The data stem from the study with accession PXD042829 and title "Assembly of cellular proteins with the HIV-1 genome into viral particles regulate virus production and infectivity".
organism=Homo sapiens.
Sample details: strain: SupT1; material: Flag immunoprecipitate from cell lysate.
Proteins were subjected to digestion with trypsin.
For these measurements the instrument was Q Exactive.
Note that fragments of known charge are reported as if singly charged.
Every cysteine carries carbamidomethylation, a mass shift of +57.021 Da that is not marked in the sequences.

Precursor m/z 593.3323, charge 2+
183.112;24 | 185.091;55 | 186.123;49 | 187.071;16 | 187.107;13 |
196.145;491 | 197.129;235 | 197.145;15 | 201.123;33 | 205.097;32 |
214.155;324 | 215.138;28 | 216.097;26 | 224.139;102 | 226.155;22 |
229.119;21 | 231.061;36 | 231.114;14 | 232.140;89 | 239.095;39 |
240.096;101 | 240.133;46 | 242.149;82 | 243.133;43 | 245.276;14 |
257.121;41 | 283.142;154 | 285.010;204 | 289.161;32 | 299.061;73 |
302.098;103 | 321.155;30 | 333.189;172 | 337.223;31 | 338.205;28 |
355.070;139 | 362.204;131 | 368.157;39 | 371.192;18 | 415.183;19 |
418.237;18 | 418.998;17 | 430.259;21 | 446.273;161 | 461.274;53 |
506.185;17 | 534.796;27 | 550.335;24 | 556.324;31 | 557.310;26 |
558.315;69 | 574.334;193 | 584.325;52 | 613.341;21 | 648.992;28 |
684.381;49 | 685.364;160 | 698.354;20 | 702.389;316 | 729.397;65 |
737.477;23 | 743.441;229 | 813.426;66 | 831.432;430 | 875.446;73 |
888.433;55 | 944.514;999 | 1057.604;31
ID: QIEIQLTANR
Certainty: 45%
Other contenders: QIEILQTANR (prob. 30%); none of these (prob. 25%)
Observed mass: 1184.650 Da
Assignments, assuming the first: a2 = 214.16 | b2-H2O = 224.14 | b2 = 242.15 | y2 = 289.16 | b3 = 371.19 | y5-H2O = 556.32 | y5 = 574.33 | parent-H2O 2+ = 584.33 | y6-H2O = 684.38 | y6-NH3 = 685.36 | y6 = 702.39 | y8 = 944.51 | y9 = 1057.60